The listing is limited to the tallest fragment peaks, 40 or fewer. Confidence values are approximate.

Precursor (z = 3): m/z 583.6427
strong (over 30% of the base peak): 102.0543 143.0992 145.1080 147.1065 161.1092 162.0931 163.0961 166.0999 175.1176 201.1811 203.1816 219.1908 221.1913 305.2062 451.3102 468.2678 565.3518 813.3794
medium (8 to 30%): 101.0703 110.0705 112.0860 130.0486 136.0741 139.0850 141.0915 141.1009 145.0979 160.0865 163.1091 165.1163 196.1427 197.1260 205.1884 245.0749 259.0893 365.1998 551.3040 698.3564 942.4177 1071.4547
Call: [+304.2054]-YTEDEELNK[+304.2054]
Confidence: confident, 99%
Elemental formula: C62[13C]14H121N17[15N]2O27
Monoisotopic mass: 1747.9090 Da
Matched intensity: 31%
Bonds covered: 7 of 8
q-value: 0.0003
Organism: Drosophila melanogaster
Neutral mass: 1747.906 Da
Order taken from the database: T2-E3
Marked peaks: {"102.0543": "Imm-E", "136.0741": "Imm-Y", "305.2062": "cleaved tag", "451.3102": "y1", "468.2678": "b1", "551.3040": "b2-H2O", "565.3518": "y2", "698.3564": "b3", "813.3794": "b4", "942.4177": "b5", "1071.4547": "b6"}

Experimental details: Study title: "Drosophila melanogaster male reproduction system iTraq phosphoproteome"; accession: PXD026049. Sample source (organism): Drosophila melanogaster. Conditions of this sample: material: male reproductive system (testis, accessory gland, ejaculatory duct, ejaculatory bulb); extract: TiO2 phosphopeptide enrichment; mixed conditions: Wolbachia wMel-infected and uninfected males, 3 replicates each. Protein digestion was performed with trypsin. Instrument: Q Exactive HF; fragmentation: HCD.